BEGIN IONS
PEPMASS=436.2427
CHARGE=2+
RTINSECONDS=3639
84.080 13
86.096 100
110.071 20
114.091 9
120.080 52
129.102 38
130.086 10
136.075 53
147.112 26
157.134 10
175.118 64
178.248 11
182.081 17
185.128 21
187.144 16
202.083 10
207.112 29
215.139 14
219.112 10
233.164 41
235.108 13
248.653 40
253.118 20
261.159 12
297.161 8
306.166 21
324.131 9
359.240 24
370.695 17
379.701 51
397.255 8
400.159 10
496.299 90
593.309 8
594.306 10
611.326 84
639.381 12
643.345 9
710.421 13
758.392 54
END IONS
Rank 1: IFDHAIR, probability 0.98
Modifications: none
Elemental formula: C40H62N12O10
Monoisotopic mass: 870.4712 Da
Precursor mass error: -0.4 ppm
Intensity explained: 68%
Bonds covered: 5 of 6
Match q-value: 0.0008
Precursor neutral mass: 870.471 Da
Residues whose order the peaks leave open: A5-I6
Ions assigned: y1 (175.118) | y3 (359.240) | y4 (496.299) | y4++ (248.653) | y5 (611.326) | y5++ (306.166) | y6 (758.392) | y6++ (379.701) | b2 (261.159) | y5-H2O (593.309) | y5-H2O++ (297.161) | y6-H2O++ (370.695) | a2 (233.164) | int AI-CO (157.134) | int AI (185.128) | int DHA (324.131) | int FDH (400.159) | immonium L/I (86.096) | immonium H (110.071) | immonium F (120.080)

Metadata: Recorded for this sample: organism: Saccharomyces cerevisiae. Proteolysis was carried out with trypsin. Fragmentation was done with HCD.